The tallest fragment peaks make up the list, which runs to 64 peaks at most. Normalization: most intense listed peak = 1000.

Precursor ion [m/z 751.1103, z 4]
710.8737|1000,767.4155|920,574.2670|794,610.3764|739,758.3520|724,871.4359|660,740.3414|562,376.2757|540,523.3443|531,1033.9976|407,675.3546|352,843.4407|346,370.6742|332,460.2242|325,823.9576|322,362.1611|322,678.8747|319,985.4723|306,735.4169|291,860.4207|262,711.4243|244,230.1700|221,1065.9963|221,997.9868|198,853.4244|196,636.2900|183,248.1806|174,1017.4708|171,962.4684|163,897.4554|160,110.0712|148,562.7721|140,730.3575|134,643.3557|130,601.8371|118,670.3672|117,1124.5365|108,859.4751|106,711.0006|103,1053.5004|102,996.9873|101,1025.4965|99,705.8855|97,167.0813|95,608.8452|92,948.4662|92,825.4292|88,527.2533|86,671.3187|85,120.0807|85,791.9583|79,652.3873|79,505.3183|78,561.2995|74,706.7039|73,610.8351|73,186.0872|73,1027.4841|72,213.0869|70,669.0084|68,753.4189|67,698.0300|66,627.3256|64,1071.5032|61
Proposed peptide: [+229.1629]-DDNPSLPPFERPEAEAM[+15.9949]C[+45.9877]TSFK[+229.1629], confident, 99%
Modified residues: a TMT 6/10/11-plex tag on the N-terminus, oxidation on M17, methylthio (MMTS) blocking on C18 and a TMT 6/10/11-plex tag on K22 | Calculated mass: 3000.4073 Da | Mass error: +1.6 ppm | Explained intensity: 54% | Backbone bonds with an ion: 13 of 21 | Protein: Albumin (Alb, P07724) | Location: 131-152 | Organism: Mus musculus | Residues the ladder does not order: D1-D2, P8-E15
Marked peaks:
y1	376.2757
y2	523.3443
y3	610.3764
y4	711.4243
y5	860.4207
y15²⁺	1017.4708
y16²⁺	1065.9963
y16³⁺	711.0006
b2	460.2242
b3	574.2670
b4	671.3187
b5	758.3520
b6	871.4359
b15²⁺	962.4684
b16²⁺	997.9868
b17²⁺	1071.5032
y15-CH4SO²⁺	985.4723
y16-CH4SO²⁺	1033.9976
b5-H2O	740.3414
b6-H2O	853.4244
a5	730.3575
a6	843.4407
PPFER internal	627.3256
immonium F	120.0807
tag ion	230.1700

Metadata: The origin of the sample is Mus musculus. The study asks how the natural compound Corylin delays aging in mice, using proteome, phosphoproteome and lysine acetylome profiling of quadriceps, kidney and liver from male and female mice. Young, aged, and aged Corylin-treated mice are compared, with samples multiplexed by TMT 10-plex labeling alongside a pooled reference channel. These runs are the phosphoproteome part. Recorded for this sample: strain: C57BL/6J; material: quadriceps muscle; extract: TiO2 phosphopeptide enrichment (acetyl-lysine flow-through); sex: male; mixed groups: young, aged, aged + Corylin, pooled reference. The protease here was trypsin. Acquisition instrument: Orbitrap Fusion Lumos.